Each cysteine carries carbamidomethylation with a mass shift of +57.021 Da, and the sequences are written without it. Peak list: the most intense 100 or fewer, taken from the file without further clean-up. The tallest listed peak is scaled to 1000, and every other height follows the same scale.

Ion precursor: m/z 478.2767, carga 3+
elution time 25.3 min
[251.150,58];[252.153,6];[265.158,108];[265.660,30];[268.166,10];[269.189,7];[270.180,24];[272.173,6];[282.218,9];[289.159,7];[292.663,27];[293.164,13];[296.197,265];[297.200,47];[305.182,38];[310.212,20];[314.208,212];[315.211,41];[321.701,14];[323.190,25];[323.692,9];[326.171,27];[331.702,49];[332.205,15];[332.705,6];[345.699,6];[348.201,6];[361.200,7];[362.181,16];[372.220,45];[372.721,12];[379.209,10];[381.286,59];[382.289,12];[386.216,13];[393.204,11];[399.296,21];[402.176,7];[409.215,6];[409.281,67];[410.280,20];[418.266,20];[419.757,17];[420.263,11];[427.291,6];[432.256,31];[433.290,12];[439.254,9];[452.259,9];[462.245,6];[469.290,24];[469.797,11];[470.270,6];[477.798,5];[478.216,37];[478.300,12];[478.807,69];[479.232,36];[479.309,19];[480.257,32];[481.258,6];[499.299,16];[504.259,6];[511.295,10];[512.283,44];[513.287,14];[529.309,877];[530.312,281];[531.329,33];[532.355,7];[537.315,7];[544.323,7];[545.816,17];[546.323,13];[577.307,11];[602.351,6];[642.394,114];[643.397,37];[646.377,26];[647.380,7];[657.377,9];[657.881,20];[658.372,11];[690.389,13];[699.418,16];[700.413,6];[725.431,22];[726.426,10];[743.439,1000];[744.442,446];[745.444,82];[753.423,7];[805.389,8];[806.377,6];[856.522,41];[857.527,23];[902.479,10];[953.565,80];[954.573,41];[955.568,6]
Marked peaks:
743.439: y(7)
744.442: y(7)+i
745.444: y(7)+2i
953.565: y(9)
372.220: y(7)^2
954.573: y(9)+i
856.522: y(8)
305.182: y(3)
480.257: b(4)
326.171: b(3)-17
646.377: y(6)
857.527: y(8)+i
657.881: y(12)-17^2
418.266: y(4)
419.757: y(8)-18^2
545.816: y(10)^2
690.389: b(6)
372.721: y(7)^2+i
577.307: b(5)
420.263: y(8)-18^2+i
902.479: b(8)
379.209: internal QIH
452.259: a(4)
657.377: y(12)-18^2
439.254: internal LPDL
647.380: y(6)+i
289.159: b(5)^2
481.258: b(4)+i
348.201: internal IHP
462.245: b(4)-18
345.699: b(6)^2
602.351: y(11)^2
Best match: TQIHPLPDLLGTK
Estimated probability: 99%
Calculated mass: 1431.8086 Da; Explained intensity: 41%; Cleavages seen: 9 of 12; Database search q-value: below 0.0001; Organism: Myxococcus xanthus; Measured neutral mass: 1431.808 Da; Residues whose order the peaks leave open: T1-Q2, G11-K13
Likely co-fragmented peptide: VITIPGLSR (2+, m/z 478.30): b(3) 314.208, b(4) 427.291, y(4) 432.256, y(5) 529.309, y(6) 642.394

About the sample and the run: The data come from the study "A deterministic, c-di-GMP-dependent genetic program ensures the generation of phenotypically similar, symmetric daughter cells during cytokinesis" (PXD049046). The sample derives from Myxococcus xanthus. Experimental condition: material: cells; treatment: biotin 100 µM and cephalexin 35 µg/ml; time: 4 h; medium: 1% CTT liquid medium; extract: streptavidin enrichment of biotinylated proteins, on-bead tryptic digest. Proteins were cut into peptides with trypsin. MS/MS on Orbitrap Exploris 480, fragmentation by HCD.